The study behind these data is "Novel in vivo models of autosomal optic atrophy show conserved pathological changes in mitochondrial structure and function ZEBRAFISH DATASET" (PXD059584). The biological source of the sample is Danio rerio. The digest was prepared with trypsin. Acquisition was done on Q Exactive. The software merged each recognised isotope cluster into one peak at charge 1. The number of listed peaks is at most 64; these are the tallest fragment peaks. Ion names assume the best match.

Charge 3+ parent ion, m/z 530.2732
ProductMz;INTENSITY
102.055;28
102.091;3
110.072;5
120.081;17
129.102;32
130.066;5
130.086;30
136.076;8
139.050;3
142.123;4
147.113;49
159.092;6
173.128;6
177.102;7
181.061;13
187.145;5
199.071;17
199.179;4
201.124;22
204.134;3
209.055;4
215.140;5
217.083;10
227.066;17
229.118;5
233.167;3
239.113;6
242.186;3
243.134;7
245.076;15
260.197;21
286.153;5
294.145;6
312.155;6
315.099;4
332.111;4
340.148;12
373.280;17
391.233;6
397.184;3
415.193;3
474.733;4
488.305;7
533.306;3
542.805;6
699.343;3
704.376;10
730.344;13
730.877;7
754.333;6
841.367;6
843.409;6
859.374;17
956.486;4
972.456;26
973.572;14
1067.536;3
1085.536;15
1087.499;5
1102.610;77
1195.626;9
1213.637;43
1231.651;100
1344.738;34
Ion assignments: 147.113 is y1, 260.197 is y2, 373.280 is y3, 187.145 is y3^2, 488.305 is y4, 704.376 is y6, 973.572 is y8, 1102.610 is y9, 1231.651 is y10, 1344.738 is y11, 245.076 is b2, 972.456 is b8, 129.102 is y1-H2O, 130.086 is y1-NH3, 242.186 is y2-H2O, 542.805 is y9-H2O^2, 1213.637 is y10-H2O, 227.066 is b2-H2O, 340.148 is b3-H2O, 754.333 is b6-H2O, 102.055 is a1, 217.083 is a2, 173.128 is int(LS-CO), 201.124 is int(LS), 215.140 is int(LE-CO), 229.118 is int(DL), 243.134 is int(LE), 286.153 is int(ER), 332.111 is int(SED), 397.184 is int(EER-H2O), 415.193 is int(EER)
Proposed peptide: EDLEERLSEDLLK
Probability correct: 99%
Monoisotopic mass: 1587.7992 Da
Mass error: -0.9 ppm
Intensity explained: 73%
Cleavages seen: 10 of 12
Source protein: Retinol-binding protein 3 isoform X1 (rbp3, A0AC58GUV7)
Protein's organism: Danio rerio
Observed mass: 1587.798 Da
Order not shown by the fragments: E1-D2, R6-L7